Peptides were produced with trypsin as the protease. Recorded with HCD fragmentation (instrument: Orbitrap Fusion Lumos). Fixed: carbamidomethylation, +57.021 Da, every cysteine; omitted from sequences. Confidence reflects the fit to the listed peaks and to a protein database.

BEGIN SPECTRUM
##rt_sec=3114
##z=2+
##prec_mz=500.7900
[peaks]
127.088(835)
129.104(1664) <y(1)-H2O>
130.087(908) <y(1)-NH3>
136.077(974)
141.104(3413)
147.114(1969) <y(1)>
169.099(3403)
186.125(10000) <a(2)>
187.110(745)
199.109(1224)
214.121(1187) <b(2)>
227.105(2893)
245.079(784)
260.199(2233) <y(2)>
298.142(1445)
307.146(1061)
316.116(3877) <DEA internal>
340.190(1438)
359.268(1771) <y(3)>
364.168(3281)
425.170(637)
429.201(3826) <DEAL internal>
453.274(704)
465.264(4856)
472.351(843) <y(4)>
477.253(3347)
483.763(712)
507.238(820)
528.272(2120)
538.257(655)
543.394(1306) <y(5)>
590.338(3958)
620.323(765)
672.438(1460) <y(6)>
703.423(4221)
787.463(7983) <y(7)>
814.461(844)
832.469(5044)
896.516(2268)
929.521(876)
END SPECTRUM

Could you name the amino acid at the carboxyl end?
Lysine, written K.

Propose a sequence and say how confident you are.
NVDEALVLK - 0.99

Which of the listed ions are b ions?
b2.

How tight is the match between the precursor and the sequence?
The deviation from the calculated m/z of 500.7873 is +5.4 ppm.